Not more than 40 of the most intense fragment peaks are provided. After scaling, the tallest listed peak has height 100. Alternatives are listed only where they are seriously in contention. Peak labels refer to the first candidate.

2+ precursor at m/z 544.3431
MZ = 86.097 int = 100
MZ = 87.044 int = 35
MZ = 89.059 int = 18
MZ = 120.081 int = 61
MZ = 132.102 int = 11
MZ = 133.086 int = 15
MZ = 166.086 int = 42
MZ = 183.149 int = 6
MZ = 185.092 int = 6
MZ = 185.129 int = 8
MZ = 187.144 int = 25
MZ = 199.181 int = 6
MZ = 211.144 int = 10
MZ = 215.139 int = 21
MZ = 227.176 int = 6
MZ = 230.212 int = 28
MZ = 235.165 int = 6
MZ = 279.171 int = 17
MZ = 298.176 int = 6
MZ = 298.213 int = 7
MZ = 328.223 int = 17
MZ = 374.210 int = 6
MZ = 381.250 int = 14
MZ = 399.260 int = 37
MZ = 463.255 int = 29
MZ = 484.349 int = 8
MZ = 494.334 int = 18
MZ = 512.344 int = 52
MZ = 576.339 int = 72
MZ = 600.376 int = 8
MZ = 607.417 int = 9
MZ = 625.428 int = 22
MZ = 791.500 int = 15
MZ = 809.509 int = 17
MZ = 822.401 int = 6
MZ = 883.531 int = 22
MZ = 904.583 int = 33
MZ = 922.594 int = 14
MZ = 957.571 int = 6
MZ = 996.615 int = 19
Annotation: Imm-L/I at 86.097, y5 at 576.339, Imm-F at 120.081, b5 at 512.344, y1 at 166.086, b4 at 399.260, b9-H2O at 904.583, y4 at 463.255, a2 at 187.144, b6 at 625.428, b2 at 215.139, b5-H2O at 494.334, b3 at 328.223, y2 at 279.171, b8 at 809.509, b8-H2O at 791.500, b9 at 922.594, b4-H2O at 381.250, int(LP) at 211.144, b6-H2O at 607.417, int(IA) at 185.129, a5 at 484.349, int(LIA) at 298.213, int(LI-CO) at 199.181, int(PS) at 185.092, int(LI) at 227.176, int(LP-CO) at 183.149, int(LPS) at 298.176
Putative IDs:
  TLIAILPSIF: almost certain
Precursor error: +2.5 ppm
Backbone bonds with an ion: 7 of 9
Protein's organism: Homo sapiens
Measured neutral mass: 1086.672 Da
Residues the ladder does not order: T1-L2, P7-S8

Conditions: The analysed material came from Homo sapiens. The sample: run type: fraction series; strain: SK-N-MC expressing HLA-A*02:01; material: cells; health: Ewing sarcoma; treatment: untreated; extract: HLA class I peptides (bb7.2 immunoprecipitation); fraction: 2. The peptides went into the measurement without being digested by a protease. Note that the instrument was Orbitrap Fusion.